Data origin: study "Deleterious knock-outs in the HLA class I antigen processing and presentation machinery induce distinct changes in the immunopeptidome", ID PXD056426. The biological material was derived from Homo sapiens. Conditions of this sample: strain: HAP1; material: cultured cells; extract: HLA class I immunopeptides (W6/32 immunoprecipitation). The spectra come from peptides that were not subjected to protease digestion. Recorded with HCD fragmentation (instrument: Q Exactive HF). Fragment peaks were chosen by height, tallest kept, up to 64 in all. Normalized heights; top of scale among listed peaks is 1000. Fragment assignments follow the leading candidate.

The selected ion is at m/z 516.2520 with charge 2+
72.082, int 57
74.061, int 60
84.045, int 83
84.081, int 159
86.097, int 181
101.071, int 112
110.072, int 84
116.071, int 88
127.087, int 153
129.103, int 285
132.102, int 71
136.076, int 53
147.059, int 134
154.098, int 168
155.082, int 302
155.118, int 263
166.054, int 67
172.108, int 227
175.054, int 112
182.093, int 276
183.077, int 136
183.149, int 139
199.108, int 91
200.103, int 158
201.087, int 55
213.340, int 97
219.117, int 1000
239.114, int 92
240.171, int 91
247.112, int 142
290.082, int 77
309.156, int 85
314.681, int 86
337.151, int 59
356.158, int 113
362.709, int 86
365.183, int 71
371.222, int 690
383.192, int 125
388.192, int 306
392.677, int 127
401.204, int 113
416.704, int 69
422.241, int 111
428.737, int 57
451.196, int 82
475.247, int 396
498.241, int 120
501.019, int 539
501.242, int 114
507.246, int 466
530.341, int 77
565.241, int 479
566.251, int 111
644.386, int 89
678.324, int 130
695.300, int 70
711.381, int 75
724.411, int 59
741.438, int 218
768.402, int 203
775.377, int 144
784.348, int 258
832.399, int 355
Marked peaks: 84.05 E-H2O immonium, 86.10 L/I immonium, 101.07 a1, 166.05 y1, 172.11 a2, 182.09 b2-H2O, 183.08 b2-NH3, 200.10 b2, 239.11 b3-H2O, 337.15 b4-NH3, 388.19 y6 2+, 416.70 y7 2+, 451.20 y3, 501.24 y4-CH4SO, 507.25 precursor-H2O 2+, 565.24 y4, 678.32 y5, 711.38 y6-CH4SO, 768.40 y7-CH4SO, 775.38 y6, 832.40 y7
Proposed sequence: QAGPINREM[+15.9949] (very high)
Molecular formula: C41H70N14O15S
Precursor error: +2.8 ppm
Share of listed intensity explained: 34%
Cleavages seen: 6 of 8
Stretches of unproven order: Q1-A2, R7-E8